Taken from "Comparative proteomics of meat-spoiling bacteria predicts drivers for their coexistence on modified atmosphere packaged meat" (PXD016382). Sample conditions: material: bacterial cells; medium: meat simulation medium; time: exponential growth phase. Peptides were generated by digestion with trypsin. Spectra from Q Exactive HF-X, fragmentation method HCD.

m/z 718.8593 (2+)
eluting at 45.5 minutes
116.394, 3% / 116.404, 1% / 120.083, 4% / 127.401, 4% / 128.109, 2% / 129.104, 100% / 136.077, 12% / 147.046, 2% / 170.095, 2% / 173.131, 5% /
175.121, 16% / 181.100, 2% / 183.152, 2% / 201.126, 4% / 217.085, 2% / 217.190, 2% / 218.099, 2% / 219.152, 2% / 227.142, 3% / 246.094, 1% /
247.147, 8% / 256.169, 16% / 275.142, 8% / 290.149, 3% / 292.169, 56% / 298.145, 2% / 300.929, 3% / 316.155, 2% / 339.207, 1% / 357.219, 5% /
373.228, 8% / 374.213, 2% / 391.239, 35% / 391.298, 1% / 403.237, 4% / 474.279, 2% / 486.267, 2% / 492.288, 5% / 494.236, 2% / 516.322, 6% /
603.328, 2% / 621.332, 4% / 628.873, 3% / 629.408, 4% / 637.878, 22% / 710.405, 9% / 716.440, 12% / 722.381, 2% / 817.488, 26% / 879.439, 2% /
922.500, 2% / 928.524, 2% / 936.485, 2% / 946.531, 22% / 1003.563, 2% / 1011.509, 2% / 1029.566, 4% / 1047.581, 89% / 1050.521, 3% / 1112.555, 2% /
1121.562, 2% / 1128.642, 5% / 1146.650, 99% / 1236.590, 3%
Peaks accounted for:
* 494.236 = y4
* 936.485 = y8
* 1050.521 = y9
* 1121.562 = y10
* 1236.590 = y11
* 201.126 = b2
* 316.155 = b3
* 129.104 = y1-H2O
* 298.145 = b3-H2O
* 173.131 = a2
Match: VTDANTDIISEMK, 90%
Chemical formula: C59H101N15O24S | Error: +12.2 ppm | Intensity explained: 19% | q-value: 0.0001 | Measured neutral mass: 1435.704 Da | Order not fixed by the main ion series: V1-T2, T6-I9, S10-K13
Likely interfering peptide: YKVTETSLLLDR (2+, m/z 719.41): y1 175.121, y2 290.149, b2 292.169, b3 391.239, y3 403.237, b4 492.288, y4 516.322, b5 621.332, y5 629.408, y6 716.440, b6 722.381, y7 817.488, b8 922.500, y8 946.531, y9 1047.581, y10 1146.650